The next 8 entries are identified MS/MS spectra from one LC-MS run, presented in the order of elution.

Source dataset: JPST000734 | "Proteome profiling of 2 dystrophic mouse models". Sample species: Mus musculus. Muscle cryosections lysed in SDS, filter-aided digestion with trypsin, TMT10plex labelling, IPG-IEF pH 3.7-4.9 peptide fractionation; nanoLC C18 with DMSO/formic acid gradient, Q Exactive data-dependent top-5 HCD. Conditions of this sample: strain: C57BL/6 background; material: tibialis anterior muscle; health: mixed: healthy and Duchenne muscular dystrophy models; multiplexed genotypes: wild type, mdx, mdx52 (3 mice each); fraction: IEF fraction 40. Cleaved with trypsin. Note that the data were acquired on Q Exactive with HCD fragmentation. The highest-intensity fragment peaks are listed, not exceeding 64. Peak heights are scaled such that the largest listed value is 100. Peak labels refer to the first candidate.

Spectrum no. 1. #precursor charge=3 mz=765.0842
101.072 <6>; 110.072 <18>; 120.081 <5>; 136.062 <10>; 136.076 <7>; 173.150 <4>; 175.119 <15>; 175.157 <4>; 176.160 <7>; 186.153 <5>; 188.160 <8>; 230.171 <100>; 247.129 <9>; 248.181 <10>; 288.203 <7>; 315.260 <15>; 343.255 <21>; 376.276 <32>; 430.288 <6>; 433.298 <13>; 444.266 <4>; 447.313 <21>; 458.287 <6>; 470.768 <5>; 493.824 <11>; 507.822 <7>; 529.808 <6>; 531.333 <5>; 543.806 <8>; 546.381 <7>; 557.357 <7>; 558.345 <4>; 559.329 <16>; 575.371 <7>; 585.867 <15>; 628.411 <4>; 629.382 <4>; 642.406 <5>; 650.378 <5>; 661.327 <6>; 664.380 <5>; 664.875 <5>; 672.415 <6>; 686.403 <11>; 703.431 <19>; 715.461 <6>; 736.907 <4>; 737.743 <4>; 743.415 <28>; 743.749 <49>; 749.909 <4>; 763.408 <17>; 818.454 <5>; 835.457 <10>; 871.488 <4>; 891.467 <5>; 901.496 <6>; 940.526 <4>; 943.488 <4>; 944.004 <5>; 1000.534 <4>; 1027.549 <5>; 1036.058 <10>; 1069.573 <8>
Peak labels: 376.276 -> y1 +K[TMT6plex]; 447.313 -> y2 +A; 575.371 -> y3 +Q; 703.431 -> y4 +Q; 818.454 -> y5 +D; 343.255 -> b1 +[TMT6plex]-I; 430.288 -> b2 +S; 559.329 -> b3 +E; 672.415 -> b4 +L; 543.806 -> b7^2 +REE; 664.380 -> b9^2 +LQ; 558.345 -> y3-17; 686.403 -> y4-17; 901.496 -> y6-64; 940.526 -> b6-17; 470.768 -> b6-17^2; 1069.573 -> b7-17; 315.260 -> a1; 531.333 -> a3; 743.415 -> prec-64^3; 101.072 -> imm(Q); 230.171 -> tag ion; 743.749 -> prec-64^3 13C
Sequence: [TMT6plex]-ISELREELQM[Oxidation]DQQAK[TMT6plex] picked at isotope +1
Probability: 99%
Chemical formula: C91[13C]8H168N24[15N]2O33S
Calculated monoisotopic mass: 2291.2197 Da
Bonds covered: 11 of 14
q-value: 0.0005

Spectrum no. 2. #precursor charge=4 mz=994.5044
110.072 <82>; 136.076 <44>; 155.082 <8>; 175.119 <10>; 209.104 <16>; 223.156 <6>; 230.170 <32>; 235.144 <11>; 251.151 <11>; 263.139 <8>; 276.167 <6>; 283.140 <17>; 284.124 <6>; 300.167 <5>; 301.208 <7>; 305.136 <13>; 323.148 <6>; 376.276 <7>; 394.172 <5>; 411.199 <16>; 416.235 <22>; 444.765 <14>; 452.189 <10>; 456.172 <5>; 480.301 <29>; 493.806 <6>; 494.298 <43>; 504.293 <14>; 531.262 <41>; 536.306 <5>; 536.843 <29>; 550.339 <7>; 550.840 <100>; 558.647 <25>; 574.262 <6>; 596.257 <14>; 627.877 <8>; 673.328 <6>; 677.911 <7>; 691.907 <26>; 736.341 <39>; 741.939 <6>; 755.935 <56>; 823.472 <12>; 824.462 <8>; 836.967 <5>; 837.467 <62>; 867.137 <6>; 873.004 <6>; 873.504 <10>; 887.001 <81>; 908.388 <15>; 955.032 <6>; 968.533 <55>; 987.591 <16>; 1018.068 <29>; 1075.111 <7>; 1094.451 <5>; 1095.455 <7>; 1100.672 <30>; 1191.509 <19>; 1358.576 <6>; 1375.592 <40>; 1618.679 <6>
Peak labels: 175.119 -> y1 +R; 276.167 -> y2 +T; 736.341 -> y6; 908.388 -> y8 +GD; 1094.451 -> y10 +GE; 1191.509 -> y11 +P; 596.257 -> y11^2; 1375.592 -> y13 +PS; 1618.679 -> y15 +NE; 301.208 -> b1 +[TMT6plex]-A; 416.235 -> b2 +D; 531.262 -> b3 +D; 444.765 -> b4^2 +K[TMT6plex]; 987.591 -> b5 +V; 494.298 -> b5^2; 1100.672 -> b6 +L; 550.840 -> b6^2; 627.877 -> b8^2 +PG; 691.907 -> b9^2 +Q; 755.935 -> b10^2 +Q; 837.467 -> b11^2 +Y; 887.001 -> b12^2 +V; 968.533 -> b13^2 +Y; 1018.068 -> b14^2 +V; 867.137 -> b19^3; 1358.576 -> y13-17; 155.082 -> int PG; 209.104 -> int HA; 223.156 -> int LH-28; 235.144 -> int YV-28; 251.151 -> int LH; 263.139 -> int YV; 283.140 -> int PGQ; 284.124 -> int PGE; 323.148 -> int HAN; 411.199 -> int PGQQ; 452.189 -> int HANE; 456.172 -> int PGEGD; 574.262 -> int PGQQY; 673.328 -> int PGQQYV; 110.072 -> imm(H); 136.076 -> imm(Y); 230.170 -> tag ion; 1095.455 -> y10 13C
Sequence: [TMT6plex]-ADDK[TMT6plex]VLPGQQYVYVLHANEPSPGEGDSNC[Carbamidomethyl]VTR picked at isotope +1
Probability: 99%
Chemical formula: C166[13C]8H271N45[15N]2O57S
Calculated monoisotopic mass: 3972.9682 Da
Bonds covered: 21 of 31
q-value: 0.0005

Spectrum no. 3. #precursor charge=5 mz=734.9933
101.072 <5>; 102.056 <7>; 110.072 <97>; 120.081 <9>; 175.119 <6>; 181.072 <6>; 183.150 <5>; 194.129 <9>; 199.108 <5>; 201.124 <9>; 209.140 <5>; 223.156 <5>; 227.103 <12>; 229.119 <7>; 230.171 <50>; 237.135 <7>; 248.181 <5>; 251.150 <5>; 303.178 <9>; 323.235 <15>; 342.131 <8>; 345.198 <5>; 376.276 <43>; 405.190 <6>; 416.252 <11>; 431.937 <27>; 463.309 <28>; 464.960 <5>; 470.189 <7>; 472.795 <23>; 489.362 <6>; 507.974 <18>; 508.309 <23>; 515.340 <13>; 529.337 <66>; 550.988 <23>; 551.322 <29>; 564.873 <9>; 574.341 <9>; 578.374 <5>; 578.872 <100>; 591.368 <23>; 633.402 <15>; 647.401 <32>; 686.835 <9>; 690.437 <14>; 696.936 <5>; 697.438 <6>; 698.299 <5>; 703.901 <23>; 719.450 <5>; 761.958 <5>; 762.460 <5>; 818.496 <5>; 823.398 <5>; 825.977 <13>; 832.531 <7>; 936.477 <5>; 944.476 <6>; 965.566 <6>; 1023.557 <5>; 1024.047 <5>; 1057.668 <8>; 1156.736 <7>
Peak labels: 376.276 -> y1 +K[TMT6plex]; 463.309 -> y2 +S; 591.368 -> y3 +Q; 690.437 -> y4 +V; 818.496 -> y5 +Q; 965.566 -> y6 +F; 345.198 -> b1 +[TMT6plex]-D; 416.252 -> b3^2 +K[TMT6plex]E; 472.795 -> b4^2 +L; 1057.668 -> b5 +L; 529.337 -> b5^2; 1156.736 -> b6 +V; 578.872 -> b6^2; 647.401 -> b7^2 +H; 431.937 -> b7^3; 696.936 -> b8^2 +V; 464.960 -> b8^3; 507.974 -> b9^3 +E; 825.977 -> b10^2 +E; 550.988 -> b10^3; 223.156 -> y2-18^2; 574.341 -> y3-17; 199.108 -> int PE-28; 201.124 -> int VE-28; 209.140 -> int VH-28; 227.103 -> int PE; 229.119 -> int VE; 237.135 -> int VH; 342.131 -> int PED; 470.189 -> int PEDQ; 698.299 -> int PEDQLD; 101.072 -> imm(Q); 102.056 -> imm(E); 110.072 -> imm(H); 120.081 -> imm(F); 230.171 -> tag ion; 508.309 -> b9^3 13C; 551.322 -> b10^3 13C; 697.438 -> b8^2 13C
Sequence: [TMT6plex]-DK[TMT6plex]ELLVHVEEMPEDQLDHSFQVQSK[TMT6plex] picked at isotope +3
Probability: 95%
Chemical formula: C153[13C]12H262N37[15N]3O51S
Calculated monoisotopic mass: 3666.9172 Da
Bonds covered: 15 of 24
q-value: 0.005

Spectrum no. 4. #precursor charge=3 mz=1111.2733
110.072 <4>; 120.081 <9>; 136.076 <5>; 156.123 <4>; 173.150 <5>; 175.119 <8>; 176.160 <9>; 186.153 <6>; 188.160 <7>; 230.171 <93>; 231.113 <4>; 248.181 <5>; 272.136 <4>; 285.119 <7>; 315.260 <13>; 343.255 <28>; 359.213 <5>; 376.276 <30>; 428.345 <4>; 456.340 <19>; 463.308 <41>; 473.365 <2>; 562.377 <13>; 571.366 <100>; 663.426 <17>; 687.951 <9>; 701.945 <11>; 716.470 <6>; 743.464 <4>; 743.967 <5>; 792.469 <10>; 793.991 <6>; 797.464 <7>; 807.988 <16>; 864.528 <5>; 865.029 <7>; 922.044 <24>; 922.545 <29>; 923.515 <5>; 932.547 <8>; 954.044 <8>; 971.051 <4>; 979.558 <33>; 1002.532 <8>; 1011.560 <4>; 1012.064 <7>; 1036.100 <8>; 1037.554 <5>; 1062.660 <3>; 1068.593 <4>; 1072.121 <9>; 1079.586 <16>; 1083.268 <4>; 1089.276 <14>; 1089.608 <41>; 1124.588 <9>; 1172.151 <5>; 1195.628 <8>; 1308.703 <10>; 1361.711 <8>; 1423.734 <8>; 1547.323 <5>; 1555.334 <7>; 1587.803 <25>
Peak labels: 376.276 -> y1 +K[TMT6plex]; 463.308 -> y2 +S; 562.377 -> y3 +V; 663.426 -> y4 +T; 792.469 -> y5 +E; 923.515 -> y6 +M; 1037.554 -> y7 +N; 1124.588 -> y8 +S; 1195.628 -> y9 +A; 1308.703 -> y10 +L; 1423.734 -> y11 +D; 359.213 -> b1 +[TMT6plex]-E; 716.470 -> b2 +K[TMT6plex]; 932.547 -> b4 +SE; 701.945 -> b6^2 +LK[TMT6plex]; 954.044 -> b10^2; 1011.560 -> b11^2 +D; 1089.276 -> prec-64^3; 230.171 -> tag ion; 1012.064 -> b11^2 13C; 1089.608 -> prec-64^3 13C
Sequence: [TMT6plex]-EK[TMT6plex]SELK[TMT6plex]M[Oxidation]EIDDLASNMETVSK[TMT6plex] picked at isotope +2
Probability: 99%
Chemical formula: C131[13C]16H249N29[15N]4O48S2
Calculated monoisotopic mass: 3328.7917 Da
Bonds covered: 15 of 20
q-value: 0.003

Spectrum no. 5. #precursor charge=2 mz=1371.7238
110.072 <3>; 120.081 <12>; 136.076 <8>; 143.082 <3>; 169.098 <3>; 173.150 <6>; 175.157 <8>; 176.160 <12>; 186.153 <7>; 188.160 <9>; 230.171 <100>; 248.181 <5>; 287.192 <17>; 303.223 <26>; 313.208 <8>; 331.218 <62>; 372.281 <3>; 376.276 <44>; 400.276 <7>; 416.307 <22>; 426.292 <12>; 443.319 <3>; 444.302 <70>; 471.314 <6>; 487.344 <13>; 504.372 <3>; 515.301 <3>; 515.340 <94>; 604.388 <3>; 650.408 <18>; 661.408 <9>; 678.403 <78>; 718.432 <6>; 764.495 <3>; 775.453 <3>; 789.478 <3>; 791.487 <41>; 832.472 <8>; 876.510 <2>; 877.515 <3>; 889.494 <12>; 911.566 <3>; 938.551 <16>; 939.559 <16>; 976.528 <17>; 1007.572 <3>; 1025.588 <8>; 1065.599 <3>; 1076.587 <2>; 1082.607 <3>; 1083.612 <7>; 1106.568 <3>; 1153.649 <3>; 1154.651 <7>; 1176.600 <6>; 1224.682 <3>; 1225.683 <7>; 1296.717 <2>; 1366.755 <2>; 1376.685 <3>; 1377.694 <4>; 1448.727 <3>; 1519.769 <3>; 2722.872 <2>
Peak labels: 376.276 -> y1 +K[TMT6plex]; 604.388 -> y2 +K[Succinyl]; 661.408 -> y3 +G; 718.432 -> y4 +G; 775.453 -> y5 +G; 832.472 -> y6 +G; 889.494 -> y7 +G; 976.528 -> y8 +S; 1176.600 -> y10 +AE; 1376.685 -> y12 +AE; 331.218 -> b1 +[TMT6plex]-T; 444.302 -> b2 +L; 515.340 -> b3 +A; 678.403 -> b4 +Y; 791.487 -> b5 +L; 938.551 -> b6 +F; 1025.588 -> b7 +S; 1082.607 -> b8 +G; 1153.649 -> b9 +A; 1224.682 -> b10 +A; 1366.755 -> b12 +AA; 426.292 -> b2-18; 1007.572 -> b7-18; 303.223 -> a1; 416.307 -> a2; 487.344 -> a3; 650.408 -> a4; 143.082 -> int AA; 120.081 -> imm(F); 136.076 -> imm(Y); 230.171 -> tag ion; 939.559 -> b6 13C; 1377.694 -> y12 13C
Sequence: [TMT6plex]-TLAYLFSGAAAAAEAESGGGGGK[Succinyl]K[TMT6plex]
Probability: 85%
Chemical formula: C115[13C]8H194N28[15N]2O40
Calculated monoisotopic mass: 2741.4278 Da
Bonds covered: 20 of 23
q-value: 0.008

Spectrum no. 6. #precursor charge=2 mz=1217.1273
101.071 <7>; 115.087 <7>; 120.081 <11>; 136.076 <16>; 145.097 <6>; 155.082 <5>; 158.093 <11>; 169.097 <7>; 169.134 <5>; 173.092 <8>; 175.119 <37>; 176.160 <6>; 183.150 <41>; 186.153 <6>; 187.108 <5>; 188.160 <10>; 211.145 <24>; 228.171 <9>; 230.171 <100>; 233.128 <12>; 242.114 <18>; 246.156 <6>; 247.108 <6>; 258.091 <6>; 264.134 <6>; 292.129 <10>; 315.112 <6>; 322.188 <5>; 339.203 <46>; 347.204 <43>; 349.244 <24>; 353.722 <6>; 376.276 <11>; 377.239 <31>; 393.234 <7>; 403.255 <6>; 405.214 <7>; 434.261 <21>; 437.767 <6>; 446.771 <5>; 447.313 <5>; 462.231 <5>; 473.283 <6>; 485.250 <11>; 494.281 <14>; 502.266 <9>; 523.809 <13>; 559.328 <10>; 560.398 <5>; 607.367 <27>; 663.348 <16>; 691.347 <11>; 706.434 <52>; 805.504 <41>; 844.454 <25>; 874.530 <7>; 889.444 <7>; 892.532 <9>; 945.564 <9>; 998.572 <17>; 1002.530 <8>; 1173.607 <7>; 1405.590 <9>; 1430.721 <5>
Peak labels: 175.119 -> y1 +R; 246.156 -> y2 +A; 347.204 -> y3 +T; 462.231 -> y4 +D; 844.454 -> y8; 1173.607 -> y11 +SLE; 1430.721 -> y13 +WA; 377.239 -> b1 +[TMT6plex]-F; 434.261 -> b2 +G; 691.347 -> b4 +PC[Carbamidomethyl]; 889.444 -> b6 +PT; 1002.530 -> b7 +L; 158.093 -> y1-17; 349.244 -> a1; 663.348 -> a4; 315.112 -> int GPC[Carbamidomethyl]; 120.081 -> imm(F); 230.171 -> tag ion
Sequence: [TMT6plex]-FGPC[Carbamidomethyl]PTLWASLEPVSVDTAR picked at isotope +1
Probability: 99%
Chemical formula: C107[13C]4H171N26[15N]O32S
Calculated monoisotopic mass: 2431.2409 Da
Bonds covered: 11 of 19
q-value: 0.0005

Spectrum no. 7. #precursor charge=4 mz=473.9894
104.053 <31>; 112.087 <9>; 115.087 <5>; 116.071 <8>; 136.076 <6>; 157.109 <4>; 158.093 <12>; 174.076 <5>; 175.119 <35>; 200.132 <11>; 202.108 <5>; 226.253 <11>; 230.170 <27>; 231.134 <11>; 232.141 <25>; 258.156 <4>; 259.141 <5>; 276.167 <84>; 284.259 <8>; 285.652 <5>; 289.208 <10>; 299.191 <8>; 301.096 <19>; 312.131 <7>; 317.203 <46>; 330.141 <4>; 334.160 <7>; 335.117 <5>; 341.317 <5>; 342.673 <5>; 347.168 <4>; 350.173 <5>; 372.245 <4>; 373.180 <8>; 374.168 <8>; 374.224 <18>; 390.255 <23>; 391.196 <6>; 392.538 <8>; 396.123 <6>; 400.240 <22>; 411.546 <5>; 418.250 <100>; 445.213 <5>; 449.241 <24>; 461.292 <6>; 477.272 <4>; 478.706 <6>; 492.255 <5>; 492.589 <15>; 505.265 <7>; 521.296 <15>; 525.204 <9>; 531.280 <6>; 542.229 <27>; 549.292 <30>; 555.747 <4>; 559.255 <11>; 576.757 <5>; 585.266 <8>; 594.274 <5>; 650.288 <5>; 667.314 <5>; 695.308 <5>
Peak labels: 175.119 -> y1 +R; 276.167 -> y2 +T; 391.196 -> y3 +D; 317.203 -> b1 +[TMT6plex]-S; 418.250 -> b2 +T; 549.292 -> b3 +M; 157.109 -> y1-18; 158.093 -> y1-17; 258.156 -> y2-18; 259.141 -> y2-17; 373.180 -> y3-18; 374.168 -> y3-17; 400.240 -> b2-18; 531.280 -> b3-18; 289.208 -> a1; 390.255 -> a2; 521.296 -> a3; 104.053 -> imm(M); 112.087 -> imm(R-17); 136.076 -> imm(Y); 230.170 -> tag ion
Sequence: [TMT6plex]-STMINYLLGLEDTR and a calcium ion in place of two protons (+37.947 Da), position not fixed by the fragments
Probability: 90%

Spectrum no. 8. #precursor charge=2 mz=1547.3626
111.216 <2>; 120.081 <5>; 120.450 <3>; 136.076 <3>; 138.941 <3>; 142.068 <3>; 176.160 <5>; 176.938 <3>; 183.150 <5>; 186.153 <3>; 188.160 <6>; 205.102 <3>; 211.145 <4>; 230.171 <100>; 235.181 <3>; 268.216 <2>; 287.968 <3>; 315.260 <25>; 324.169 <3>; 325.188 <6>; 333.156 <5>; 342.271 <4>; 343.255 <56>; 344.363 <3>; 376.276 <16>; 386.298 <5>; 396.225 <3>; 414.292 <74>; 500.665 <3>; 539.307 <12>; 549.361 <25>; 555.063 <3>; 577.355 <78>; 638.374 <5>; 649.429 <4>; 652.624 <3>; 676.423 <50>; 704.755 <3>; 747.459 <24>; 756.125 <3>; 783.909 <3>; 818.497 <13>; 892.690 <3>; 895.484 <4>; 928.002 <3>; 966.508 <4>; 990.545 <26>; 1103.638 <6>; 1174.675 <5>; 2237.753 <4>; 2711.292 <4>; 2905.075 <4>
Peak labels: 376.276 -> y1 +K[TMT6plex]; 539.307 -> y2 +M[Dioxidation]; 638.374 -> y3 +V; 895.484 -> y5 +QE; 966.508 -> y6 +A; 343.255 -> b1 +[TMT6plex]-L; 414.292 -> b2 +A; 577.355 -> b3 +Y; 676.423 -> b4 +V; 747.459 -> b5 +A; 818.497 -> b6 +A; 990.545 -> b8 +GD; 1103.638 -> b9 +L; 1174.675 -> b10 +A; 315.260 -> a1; 386.298 -> a2; 549.361 -> a3; 183.150 -> int PI-28; 211.145 -> int PI; 325.188 -> int PIN; 333.156 -> int NAF; 396.225 -> int APIN; 120.081 -> imm(F); 136.076 -> imm(Y); 230.171 -> tag ion
Sequence: [TMT6plex]-LAYVAAGDLAPINAFIGGLAAQEVM[Dioxidation]K[TMT6plex]
Probability: 90%
Chemical formula: C135[13C]8H231N31[15N]2O40S
Calculated monoisotopic mass: 3092.6986 Da
Bonds covered: 14 of 25
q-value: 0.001